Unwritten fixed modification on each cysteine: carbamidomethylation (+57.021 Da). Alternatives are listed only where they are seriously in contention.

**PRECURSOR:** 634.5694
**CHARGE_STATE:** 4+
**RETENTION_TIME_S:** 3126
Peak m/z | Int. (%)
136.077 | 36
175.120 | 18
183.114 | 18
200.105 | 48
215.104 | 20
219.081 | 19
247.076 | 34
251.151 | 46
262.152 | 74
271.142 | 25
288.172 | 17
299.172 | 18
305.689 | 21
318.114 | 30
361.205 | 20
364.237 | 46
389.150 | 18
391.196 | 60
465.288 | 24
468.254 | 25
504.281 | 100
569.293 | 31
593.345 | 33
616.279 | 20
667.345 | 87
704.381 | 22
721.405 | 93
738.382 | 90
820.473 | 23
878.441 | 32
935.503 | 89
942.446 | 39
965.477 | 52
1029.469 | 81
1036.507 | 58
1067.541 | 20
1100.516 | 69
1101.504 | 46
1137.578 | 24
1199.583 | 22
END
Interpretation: IHLTQQVDMAAQVASGM(ox)AYLESR
Reliability: near certain, 99%
Modified residues: oxidation on M17
Elemental formula: C107H175N31O36S2
Calculated mass: 2534.2257 Da
Share of listed intensity explained: 92%
Bond coverage: 18 of 22
Source protein: Tyrosine-protein kinase FRK (FRK, P42685)
Peak labels:
ion	m/z
y1	175.120
y2	262.152
y3	391.196
y4	504.281
y5	667.345
y6	738.382
y8	942.446
y9	1029.469
y10	1100.516
y11	1199.583
b2	251.151
b3	364.237
b4	465.288
b5	593.345
b6	721.405
b6 2+	361.205
b7	820.473
b8	935.503
b8 2+	468.254
b10	1137.578
b10 2+	569.293
y8-CH4SO	878.441
y9-CH4SO	965.477
y10-CH4SO	1036.507
b5-H2O 2+	288.172
b6-NH3	704.381
internal AQ	200.105
internal VD	215.104
internal M(ox)A	219.081
internal DM	247.076
internal AAQ	271.142
internal AQV	299.172
internal DMA	318.114
internal DMAA	389.150
Imm-Y	136.077

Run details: Organism of origin: Homo sapiens. The digest was prepared with trypsin. Peptide fragmentation: HCD.